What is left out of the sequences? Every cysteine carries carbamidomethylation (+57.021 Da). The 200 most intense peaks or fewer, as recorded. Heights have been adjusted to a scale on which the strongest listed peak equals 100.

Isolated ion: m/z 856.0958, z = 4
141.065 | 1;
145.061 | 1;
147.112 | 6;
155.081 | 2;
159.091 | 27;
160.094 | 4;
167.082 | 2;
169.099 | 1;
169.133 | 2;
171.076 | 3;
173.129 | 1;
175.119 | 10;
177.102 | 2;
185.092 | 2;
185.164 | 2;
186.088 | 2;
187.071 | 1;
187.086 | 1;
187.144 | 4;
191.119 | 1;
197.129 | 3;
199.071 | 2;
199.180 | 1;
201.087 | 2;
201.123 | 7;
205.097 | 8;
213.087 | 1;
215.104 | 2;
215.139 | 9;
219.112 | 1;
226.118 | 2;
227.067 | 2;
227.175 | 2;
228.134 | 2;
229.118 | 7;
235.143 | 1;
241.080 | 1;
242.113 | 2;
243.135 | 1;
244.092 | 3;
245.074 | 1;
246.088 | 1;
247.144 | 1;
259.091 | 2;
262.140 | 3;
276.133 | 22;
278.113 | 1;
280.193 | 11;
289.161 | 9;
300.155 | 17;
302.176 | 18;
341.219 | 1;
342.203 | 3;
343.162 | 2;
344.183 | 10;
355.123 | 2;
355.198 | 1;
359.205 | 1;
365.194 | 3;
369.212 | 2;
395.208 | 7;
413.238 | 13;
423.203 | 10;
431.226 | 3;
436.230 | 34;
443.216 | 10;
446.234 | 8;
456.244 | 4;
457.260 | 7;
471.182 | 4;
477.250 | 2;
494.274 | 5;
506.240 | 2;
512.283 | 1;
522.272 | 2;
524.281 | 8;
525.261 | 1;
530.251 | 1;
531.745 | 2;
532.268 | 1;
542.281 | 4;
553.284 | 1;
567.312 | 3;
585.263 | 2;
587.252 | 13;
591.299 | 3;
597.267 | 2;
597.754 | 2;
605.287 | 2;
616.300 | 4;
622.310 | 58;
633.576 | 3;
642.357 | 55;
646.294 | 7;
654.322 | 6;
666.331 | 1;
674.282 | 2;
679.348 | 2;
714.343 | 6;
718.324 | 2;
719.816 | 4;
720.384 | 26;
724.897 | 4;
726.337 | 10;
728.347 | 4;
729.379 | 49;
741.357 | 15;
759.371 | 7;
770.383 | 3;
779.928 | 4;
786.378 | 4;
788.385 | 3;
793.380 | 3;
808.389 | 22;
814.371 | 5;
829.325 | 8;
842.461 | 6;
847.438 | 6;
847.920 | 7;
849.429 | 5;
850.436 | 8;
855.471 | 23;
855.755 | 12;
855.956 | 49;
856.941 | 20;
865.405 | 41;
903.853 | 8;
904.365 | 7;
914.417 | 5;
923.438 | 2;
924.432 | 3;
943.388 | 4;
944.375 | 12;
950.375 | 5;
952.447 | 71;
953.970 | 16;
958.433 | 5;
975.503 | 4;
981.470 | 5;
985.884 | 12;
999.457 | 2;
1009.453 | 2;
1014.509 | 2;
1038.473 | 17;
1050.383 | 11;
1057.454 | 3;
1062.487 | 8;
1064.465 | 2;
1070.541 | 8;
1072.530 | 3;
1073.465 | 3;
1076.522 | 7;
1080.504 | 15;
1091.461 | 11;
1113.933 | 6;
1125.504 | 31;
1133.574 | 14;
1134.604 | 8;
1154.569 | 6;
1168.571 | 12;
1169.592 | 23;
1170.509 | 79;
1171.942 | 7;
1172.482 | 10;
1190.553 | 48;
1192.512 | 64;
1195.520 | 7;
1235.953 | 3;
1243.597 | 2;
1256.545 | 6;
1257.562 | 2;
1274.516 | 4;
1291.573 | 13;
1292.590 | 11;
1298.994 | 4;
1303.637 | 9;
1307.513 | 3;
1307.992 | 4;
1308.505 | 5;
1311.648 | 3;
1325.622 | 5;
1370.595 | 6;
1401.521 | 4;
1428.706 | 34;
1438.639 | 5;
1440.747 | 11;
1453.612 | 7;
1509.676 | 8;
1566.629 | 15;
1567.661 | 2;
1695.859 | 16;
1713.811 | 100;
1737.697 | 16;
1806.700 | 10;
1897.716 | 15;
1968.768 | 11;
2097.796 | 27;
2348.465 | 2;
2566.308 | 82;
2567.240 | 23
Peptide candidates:
1. FSTWDRDHDNYEGNCAEEDQSGWWFNR (firm)
Modified residues: only the fixed ones
Chemical formula: C148H193N43O51S
Monoisotopic mass: 3420.3551 Da
Explained intensity: 22%
Cleavages seen: 15 of 26
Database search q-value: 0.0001
Source protein: Fibrinogen-like protein 1 (FGL1, Q08830)
Order not shown by the fragments: F1-N10, Y11-E12, G13-N14
Labelled peaks:
175.119 y1
289.161 y2
436.230 y3
622.310 y4
808.389 y5
865.405 y6
952.447 y7
1080.504 y8
1195.520 y9
1453.612 y11
1274.516 b10
1566.629 b12
1737.697 b14
1897.716 b15
1968.768 b16
2097.796 b17
1113.933 b18++
1307.513 b22++
605.287 y4-NH3
1062.487 y8-H2O
531.745 y8-H2O++
1298.994 b22-NH3++
159.091 imm. W
160.094 imm. W iso1

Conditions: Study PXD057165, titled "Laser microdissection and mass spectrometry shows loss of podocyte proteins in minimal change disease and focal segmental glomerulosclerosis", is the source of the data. The biological material was derived from Homo sapiens. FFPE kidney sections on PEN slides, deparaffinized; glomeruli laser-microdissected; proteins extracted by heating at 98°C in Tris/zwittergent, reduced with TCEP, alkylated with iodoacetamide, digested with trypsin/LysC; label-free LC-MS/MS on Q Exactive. Sample conditions: material: kidney glomeruli (laser-microdissected, FFPE biopsy); clinical group: membranous nephropathy. Enzyme used for proteolysis: trypsin. Measurements were performed with Q Exactive as the instrument.